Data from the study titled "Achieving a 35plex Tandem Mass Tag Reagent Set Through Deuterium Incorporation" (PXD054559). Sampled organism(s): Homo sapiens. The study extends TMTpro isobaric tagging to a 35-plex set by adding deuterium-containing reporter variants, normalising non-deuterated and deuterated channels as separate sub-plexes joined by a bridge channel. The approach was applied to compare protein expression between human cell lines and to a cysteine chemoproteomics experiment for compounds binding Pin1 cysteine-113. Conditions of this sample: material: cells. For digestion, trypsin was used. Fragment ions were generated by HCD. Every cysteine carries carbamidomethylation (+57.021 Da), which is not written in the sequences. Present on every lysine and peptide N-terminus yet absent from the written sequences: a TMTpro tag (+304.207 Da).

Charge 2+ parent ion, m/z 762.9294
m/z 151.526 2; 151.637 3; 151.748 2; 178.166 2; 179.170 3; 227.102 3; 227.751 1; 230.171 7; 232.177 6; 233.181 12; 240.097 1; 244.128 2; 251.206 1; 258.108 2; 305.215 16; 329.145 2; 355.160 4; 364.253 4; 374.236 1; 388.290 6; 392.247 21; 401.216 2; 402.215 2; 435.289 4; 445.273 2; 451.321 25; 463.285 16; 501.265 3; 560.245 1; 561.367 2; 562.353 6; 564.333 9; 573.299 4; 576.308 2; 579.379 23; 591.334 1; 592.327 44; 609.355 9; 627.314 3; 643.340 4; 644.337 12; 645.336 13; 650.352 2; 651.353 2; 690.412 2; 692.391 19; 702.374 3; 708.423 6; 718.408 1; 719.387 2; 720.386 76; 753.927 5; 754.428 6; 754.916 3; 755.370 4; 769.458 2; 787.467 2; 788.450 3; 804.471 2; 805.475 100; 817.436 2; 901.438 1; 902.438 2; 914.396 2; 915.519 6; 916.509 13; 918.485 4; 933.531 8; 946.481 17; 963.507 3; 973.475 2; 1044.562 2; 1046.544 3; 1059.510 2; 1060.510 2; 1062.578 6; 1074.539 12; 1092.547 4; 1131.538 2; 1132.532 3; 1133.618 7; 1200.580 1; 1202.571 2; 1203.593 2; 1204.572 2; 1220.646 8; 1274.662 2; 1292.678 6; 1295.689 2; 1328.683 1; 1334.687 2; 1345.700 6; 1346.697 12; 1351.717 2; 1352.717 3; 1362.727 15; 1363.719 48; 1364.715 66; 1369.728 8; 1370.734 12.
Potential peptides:
  SAEQPEQK, probability 99%
Mods: only the fixed ones; Explained intensity: 59%; Bond coverage: 7 of 7; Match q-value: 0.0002; Precursor neutral mass: 1523.844 Da; Order taken from the database: none
Peak annotations: 805.475 [y4]; 720.386 [b4]; 592.327 [b3]; 451.321 [y1]; 579.379 [y2]; 392.247 [b1]; 692.391 [a4]; 946.481 [b6]; 463.285 [b2]; 305.215 [cleaved tag]; 916.509 [y5-NH3]; 1074.539 [b7]; 564.333 [a3]; 933.531 [y5]; 1133.618 [y7]; 1062.578 [y6]; 708.423 [y3]; 915.519 [y5-H2O]; 562.353 [y2-NH3]; 754.428 [precursor-H2O++ 13C]; 753.927 [precursor-H2O++]; 435.289 [a2]; 364.253 [a1]; 355.160 [internal EQP]; 918.485 [a6]; 1046.544 [a7]; 227.102 [internal PE]; 788.450 [y4-NH3]; 702.374 [b4-H2O]; 817.436 [b5]; 445.273 [b2-H2O]; 561.367 [y2-H2O]; 1044.562 [y6-H2O]; 258.108 [internal EQ]; 329.145 [internal AEQ]; 690.412 [y3-H2O]; 787.467 [y4-H2O]; 240.097 [internal EQ-H2O]